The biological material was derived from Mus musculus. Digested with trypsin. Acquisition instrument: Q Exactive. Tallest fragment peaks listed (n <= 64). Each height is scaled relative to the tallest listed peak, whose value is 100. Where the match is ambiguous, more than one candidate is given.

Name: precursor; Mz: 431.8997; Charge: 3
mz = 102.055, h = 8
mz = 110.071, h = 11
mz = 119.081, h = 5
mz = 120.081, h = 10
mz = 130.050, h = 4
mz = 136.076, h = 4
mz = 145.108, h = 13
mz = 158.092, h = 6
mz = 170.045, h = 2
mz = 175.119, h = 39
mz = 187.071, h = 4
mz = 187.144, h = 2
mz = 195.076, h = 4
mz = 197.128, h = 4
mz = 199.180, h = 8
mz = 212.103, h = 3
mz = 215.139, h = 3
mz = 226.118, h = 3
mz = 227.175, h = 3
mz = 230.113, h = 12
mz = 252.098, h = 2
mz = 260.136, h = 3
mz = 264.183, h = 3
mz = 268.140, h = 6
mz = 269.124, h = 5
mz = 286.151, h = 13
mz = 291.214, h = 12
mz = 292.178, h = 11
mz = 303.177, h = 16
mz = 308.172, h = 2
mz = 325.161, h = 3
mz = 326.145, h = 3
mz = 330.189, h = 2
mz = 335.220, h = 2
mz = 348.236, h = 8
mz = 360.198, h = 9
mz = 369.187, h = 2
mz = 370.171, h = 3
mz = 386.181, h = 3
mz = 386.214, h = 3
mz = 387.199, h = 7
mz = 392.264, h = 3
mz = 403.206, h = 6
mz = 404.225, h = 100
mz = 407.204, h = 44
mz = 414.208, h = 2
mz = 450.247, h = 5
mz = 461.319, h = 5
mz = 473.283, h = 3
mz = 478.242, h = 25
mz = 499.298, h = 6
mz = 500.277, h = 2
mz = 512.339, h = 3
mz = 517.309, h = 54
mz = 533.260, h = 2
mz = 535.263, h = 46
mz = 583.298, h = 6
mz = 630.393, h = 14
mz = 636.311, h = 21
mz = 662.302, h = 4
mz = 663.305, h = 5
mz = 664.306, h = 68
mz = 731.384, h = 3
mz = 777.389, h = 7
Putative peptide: (+144.10)-FDAGELITQR, very high, 99%
Mods: an iTRAQ 4-plex tag on the N-terminus
Calculated mass: 1292.6847 Da
Matched intensity: 80%
Bond coverage: 9 of 9
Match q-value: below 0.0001
Order taken from the database: none
Annotated peaks:
- 102.055: immonium E
- 120.081: immonium F
- 145.108: whole tag
- 158.092: y1-NH3
- 175.119: y1
- 187.071: int DA
- 187.144: int IT-CO
- 197.128: int IT-H2O
- 199.180: int LI-CO
- 212.103: int TQ-H2O
- 215.139: int IT
- 227.175: int LI
- 230.113: int TQ
- 264.183: a1
- 286.151: y2-NH3
- 292.178: b1
- 303.177: y2
- 386.214: y3-H2O
- 387.199: y3-NH3
- 404.225: y3
- 407.204: b2
- 450.247: a3
- 478.242: b3
- 499.298: y4-H2O
- 500.277: y4-NH3
- 517.309: y4
- 535.263: b4
- 630.393: y5
- 636.311: a5
- 664.306: b5
- 777.389: b6